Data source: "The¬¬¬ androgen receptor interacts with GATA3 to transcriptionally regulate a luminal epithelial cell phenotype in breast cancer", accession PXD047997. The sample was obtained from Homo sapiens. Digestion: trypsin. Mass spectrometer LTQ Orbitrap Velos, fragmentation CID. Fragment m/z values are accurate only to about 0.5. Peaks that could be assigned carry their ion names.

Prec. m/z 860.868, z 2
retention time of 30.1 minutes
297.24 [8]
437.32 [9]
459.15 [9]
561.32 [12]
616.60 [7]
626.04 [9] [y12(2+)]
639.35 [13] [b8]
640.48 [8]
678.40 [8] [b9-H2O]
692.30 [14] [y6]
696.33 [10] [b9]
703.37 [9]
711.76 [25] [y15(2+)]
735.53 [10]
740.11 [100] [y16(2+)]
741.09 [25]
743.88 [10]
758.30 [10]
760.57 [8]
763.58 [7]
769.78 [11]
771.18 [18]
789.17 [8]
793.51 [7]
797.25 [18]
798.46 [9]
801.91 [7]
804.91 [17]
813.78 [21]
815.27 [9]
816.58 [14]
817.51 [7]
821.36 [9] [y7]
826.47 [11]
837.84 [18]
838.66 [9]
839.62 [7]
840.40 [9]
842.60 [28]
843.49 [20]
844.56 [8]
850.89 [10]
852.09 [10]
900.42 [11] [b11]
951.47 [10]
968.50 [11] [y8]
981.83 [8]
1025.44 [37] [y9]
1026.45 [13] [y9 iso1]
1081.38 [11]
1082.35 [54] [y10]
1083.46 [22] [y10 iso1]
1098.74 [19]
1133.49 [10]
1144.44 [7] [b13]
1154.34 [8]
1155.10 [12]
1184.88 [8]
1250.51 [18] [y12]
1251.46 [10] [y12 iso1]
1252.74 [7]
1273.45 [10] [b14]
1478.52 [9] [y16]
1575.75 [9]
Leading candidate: LEGGGGPAGGFEDEGEDK (0.99)
Calculated monoisotopic mass: 1719.7224 Da; Intensity explained: 43%; Cleavages seen: 10 of 17; Neutral mass: 1719.721 Da; Residues the ladder does not order: L1-E2, P7-A8, G15-K18